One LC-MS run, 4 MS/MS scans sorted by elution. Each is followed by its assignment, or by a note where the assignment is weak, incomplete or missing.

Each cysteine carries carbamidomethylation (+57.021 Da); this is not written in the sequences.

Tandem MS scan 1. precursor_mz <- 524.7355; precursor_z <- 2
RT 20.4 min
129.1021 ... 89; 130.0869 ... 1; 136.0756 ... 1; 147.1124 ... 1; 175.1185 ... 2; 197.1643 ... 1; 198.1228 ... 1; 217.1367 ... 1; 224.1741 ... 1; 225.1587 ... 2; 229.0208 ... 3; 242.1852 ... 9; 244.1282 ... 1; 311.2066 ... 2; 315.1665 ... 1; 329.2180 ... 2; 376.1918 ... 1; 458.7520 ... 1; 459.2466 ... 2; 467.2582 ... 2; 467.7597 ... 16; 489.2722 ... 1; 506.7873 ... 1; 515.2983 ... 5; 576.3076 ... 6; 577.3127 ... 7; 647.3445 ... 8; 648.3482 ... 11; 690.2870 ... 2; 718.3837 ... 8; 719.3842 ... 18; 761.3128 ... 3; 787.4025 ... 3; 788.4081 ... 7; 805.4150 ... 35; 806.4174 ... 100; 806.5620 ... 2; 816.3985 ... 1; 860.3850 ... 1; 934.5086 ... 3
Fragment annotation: nothing assigned
Shortlist: none found
Several fragments fit a peptide of similar m/z: LKSAASLNSR (2+), giving 175.1185 [y1] | 242.1852 [b2] | 329.2180 [b3] | 376.1918 [y3] | 576.3076 [y5] | 647.3445 [y6] | 718.3837 [y7] | 805.4150 [y8]

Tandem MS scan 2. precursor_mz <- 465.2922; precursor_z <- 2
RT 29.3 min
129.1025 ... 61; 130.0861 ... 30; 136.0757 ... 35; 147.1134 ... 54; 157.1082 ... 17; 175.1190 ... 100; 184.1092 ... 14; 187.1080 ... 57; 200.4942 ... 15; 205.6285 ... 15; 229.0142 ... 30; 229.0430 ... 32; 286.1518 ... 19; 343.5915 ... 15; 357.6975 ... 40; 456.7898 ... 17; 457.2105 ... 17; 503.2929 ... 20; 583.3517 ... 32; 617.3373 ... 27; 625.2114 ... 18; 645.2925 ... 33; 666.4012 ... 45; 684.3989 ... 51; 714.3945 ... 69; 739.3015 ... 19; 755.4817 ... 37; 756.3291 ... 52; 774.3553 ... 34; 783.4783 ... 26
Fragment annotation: 147.1134 [y1] | 286.1518 [b2] | 583.3517 [b5] | 684.3989 [b6] | 783.4783 [b7] | 129.1025 [y1-H2O] | 130.0861 [y1-NH3] | 666.4012 [b6-H2O] | 755.4817 [a7]
Shortlist: {"RELLATVK": "moderate, 70%"}

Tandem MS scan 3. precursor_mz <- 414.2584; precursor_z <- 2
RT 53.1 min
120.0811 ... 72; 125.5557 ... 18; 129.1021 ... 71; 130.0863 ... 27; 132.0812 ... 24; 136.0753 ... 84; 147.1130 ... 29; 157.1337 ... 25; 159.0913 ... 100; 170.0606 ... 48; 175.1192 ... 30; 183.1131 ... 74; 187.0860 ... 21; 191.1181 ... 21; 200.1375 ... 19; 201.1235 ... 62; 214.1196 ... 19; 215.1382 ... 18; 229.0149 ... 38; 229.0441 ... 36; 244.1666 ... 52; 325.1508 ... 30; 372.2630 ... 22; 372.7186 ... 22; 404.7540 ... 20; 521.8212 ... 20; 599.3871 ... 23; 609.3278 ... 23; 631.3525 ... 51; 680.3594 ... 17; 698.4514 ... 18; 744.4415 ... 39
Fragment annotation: nothing assigned
Shortlist: no reliable match

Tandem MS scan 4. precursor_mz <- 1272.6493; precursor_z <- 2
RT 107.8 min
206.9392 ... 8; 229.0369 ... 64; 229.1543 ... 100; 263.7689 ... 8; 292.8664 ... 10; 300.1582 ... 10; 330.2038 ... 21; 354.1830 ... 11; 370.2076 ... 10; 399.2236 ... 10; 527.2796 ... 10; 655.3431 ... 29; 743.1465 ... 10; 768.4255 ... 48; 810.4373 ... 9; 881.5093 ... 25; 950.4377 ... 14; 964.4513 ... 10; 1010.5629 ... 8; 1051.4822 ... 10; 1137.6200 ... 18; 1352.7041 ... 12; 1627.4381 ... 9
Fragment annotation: nothing assigned
Shortlist: unidentified

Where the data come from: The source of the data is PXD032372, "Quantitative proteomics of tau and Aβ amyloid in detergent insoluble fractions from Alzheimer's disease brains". Biological source: Homo sapiens. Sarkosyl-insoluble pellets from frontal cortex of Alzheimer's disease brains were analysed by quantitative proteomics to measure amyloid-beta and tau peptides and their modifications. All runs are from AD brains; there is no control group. Experimental condition: material: frontal cortex; clinical group: Alzheimer's disease. Cleavage enzyme: trypsin. Instrument: Orbitrap Eclipse; fragmentation: HCD.